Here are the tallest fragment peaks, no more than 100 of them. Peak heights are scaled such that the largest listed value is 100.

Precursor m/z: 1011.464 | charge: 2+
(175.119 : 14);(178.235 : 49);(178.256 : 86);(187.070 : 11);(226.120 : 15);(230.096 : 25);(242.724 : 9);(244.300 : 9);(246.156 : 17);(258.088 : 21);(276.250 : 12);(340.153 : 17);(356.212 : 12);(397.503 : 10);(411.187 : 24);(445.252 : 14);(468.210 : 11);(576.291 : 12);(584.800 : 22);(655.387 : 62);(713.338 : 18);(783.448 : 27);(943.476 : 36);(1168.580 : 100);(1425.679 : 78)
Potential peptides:
* [Gln->pyro-Glu]-QVEAGEPC[Carbamidomethyl]PQC[Carbamidomethyl]GAPLAQAR | very strong, 99%
Theoretical neutral mass: 2020.9095 Da; Neutral mass: 2020.913 Da
Matched peaks: y1 (175.119); y2 (246.156); y4 (445.252); y6 (655.387); y8 (783.448); y9 (943.476); y11 (1168.580); y11++ (584.800); y13 (1425.679); y13++ (713.338); b3 (340.153); b4 (411.187); b5 (468.210); y11-NH3++ (576.291); int(GE) (187.070); int(PQ) (226.120)

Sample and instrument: The sample was prepared from Moorella thermoacetica ATCC 39073. Conditions of this sample: strain: ATCC 39073. Protease: trypsin. Recorded with HCD fragmentation (instrument: Orbitrap Fusion Lumos).